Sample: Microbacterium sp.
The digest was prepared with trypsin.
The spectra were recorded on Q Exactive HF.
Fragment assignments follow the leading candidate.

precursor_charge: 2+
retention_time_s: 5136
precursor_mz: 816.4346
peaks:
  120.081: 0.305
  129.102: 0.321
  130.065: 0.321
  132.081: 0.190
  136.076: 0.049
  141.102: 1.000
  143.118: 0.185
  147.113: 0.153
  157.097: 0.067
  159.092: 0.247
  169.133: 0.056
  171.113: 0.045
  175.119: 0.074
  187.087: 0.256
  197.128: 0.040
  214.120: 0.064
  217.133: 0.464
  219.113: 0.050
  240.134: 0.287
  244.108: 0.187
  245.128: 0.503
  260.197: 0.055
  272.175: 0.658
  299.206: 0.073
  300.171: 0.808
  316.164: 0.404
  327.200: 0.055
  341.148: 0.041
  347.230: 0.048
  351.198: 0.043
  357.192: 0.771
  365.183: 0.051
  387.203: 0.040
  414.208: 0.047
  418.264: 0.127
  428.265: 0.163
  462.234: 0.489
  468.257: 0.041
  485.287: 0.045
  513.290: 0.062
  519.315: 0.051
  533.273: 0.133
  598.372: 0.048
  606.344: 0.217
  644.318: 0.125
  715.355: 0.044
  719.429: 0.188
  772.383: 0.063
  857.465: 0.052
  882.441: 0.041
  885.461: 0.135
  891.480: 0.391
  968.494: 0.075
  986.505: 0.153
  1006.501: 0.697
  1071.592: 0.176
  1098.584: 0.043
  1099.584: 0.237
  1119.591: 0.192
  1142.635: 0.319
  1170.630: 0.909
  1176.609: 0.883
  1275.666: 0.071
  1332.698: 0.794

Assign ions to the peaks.
y1 +K 147.11; y2 +L 260.20; y3 +S 347.23; y4 +A 418.26; y5 +T 519.32; y6 +S 606.34; y7 +I 719.43; y9 +GD 891.48; y10 +D 1006.50; y11 +I 1119.59; y12 +G 1176.61; y13 +V 1275.67; y14 +G 1332.70; b2 +LW 300.17; b3 +G 357.19; y1-H2O 129.10; a2 272.18; internal-GI-CO 143.12; internal-GV 157.10; internal-GI 171.11; internal-GVG 214.12; internal-WG 244.11; internal-GVGI 327.20; imm(W) 159.09

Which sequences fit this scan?
LWGVGIDGDISTASLK - very high, 99%

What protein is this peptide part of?
2-isopropylmalate synthase (leuA, A0A4Y3QMV9, Microbacterium testaceum), residues 549 to 564 (not unique: other genes encoding it, 1).

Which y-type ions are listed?
y1, y2, y3, y4, y5, y6, y7, y9, y10, y11, y12, y13 and y14.

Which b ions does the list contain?
b2 and b3.